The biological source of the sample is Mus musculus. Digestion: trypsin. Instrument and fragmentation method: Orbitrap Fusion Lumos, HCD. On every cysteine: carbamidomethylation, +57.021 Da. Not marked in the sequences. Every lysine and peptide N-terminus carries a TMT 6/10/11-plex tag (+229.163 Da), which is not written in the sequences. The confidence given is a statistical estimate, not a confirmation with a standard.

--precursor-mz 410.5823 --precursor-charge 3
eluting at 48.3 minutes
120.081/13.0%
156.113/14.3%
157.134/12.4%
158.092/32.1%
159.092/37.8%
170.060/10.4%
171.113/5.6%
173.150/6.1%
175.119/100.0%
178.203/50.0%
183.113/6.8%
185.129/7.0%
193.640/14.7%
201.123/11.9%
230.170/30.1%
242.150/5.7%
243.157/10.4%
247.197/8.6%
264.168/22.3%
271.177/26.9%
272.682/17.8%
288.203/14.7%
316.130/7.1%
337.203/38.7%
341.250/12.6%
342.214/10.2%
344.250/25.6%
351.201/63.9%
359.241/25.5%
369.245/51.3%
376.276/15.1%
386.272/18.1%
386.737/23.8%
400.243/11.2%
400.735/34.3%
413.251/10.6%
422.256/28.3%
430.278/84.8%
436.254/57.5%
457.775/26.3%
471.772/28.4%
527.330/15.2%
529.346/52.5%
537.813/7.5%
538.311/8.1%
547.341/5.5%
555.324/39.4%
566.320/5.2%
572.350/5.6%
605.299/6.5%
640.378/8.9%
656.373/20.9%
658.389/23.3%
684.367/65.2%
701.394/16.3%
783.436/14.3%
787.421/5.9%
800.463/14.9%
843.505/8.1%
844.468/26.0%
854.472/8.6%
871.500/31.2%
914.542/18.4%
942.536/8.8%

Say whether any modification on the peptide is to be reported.
Nope.

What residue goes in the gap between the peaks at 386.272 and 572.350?
Between the peaks lies a gap of 186.078, matching tryptophan (W), for which the residue mass is 186.079.

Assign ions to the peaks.
y1 +R 175.119; y2 +L 288.203; y3 +A 359.241; y4 +A 430.278; y5 +V 529.346; y6 +E 658.389; y7 +W 844.468; b1 +R 386.272; b1++ 193.640; b2 +W 572.350; b3 +E 701.394; b3++ 351.201; b4 +V 800.463; b4++ 400.735; b5 +A 871.500; b5++ 436.254; b6 +A 942.536; b6++ 471.772; y1-NH3 158.092; y2-NH3 271.177; y3-NH3 342.214; y4-NH3 413.251; y6-H2O 640.378; b2-NH3 555.324; b3-NH3 684.367; b4-NH3 783.436; b5-NH3 854.472; a5 843.505; a6 914.542; int. AL-CO 157.134; int. VA 171.113; int. AL 185.129; int. VAA 242.150; int. WE 316.130; imm W 159.092; tag ion 230.170

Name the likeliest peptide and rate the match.
* RWEVAALR [almost certain, 99%]

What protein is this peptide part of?
Cytochrome b-c1 complex subunit 2, mitochondrial (Uqcrc2, Q9DB77), residues 148 to 155.

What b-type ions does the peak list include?
b1, b2, b3, b4, b5 and b6.

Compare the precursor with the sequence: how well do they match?
Error in ppm: +0.6 (calculated m/z 410.5821).

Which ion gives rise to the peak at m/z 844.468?
The signal at m/z 844.468 corresponds to y7, namely the last 7 residues (WEVAALR), charge 1+.